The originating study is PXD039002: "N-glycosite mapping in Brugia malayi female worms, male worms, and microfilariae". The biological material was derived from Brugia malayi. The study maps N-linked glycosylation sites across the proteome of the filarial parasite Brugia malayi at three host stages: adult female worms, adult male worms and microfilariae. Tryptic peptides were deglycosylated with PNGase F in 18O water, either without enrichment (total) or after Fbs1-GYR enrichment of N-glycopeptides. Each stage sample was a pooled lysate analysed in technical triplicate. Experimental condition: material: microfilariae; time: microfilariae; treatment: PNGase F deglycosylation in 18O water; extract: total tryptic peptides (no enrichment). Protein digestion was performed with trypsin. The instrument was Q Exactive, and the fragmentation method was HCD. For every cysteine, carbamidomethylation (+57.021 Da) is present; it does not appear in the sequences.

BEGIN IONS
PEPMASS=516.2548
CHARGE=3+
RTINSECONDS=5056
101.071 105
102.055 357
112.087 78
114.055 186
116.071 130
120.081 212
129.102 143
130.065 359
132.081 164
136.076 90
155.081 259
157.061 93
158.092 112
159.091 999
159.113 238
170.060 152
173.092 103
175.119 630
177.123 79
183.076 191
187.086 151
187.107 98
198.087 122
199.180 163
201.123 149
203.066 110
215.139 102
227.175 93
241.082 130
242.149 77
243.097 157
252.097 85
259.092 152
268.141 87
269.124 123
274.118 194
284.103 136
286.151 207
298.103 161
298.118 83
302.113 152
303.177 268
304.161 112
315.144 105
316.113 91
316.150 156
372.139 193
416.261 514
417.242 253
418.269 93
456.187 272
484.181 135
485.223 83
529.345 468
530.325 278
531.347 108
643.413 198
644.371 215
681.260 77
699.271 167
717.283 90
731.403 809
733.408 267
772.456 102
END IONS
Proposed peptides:
1. EADWQSVSDIIQR	0.99
Molecular formula: C66H103N19O24
Theoretical neutral mass: 1545.7423 Da
Precursor mass error: +0.2 ppm
Share of listed intensity explained: 57%
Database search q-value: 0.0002
Measured neutral mass: 1545.743 Da
Order not fixed by the main ion series: E1-D3, W4-S6
Labelled peaks:
immonium Q	101.071
a1	102.055
immonium R-NH3	112.087
y1-NH3	158.092
immonium W	159.091
internal-SV-CO	159.113
a2	173.092
y1	175.119
b2-H2O	183.076
internal-SV	187.107
internal-II-CO	199.180
internal-SD	203.066
internal-II	227.175
internal-IQ	242.149
internal-DW-CO	274.118
y2-NH3	286.151
b3-H2O	298.103
internal-DW	302.113
y2	303.177
internal-WQ	315.144
b3	316.113
internal-SDI	316.150
y3	416.261
b4-H2O	484.181
y4	529.345
y5	644.371
b6-H2O	699.271
b6	717.283
y6	731.403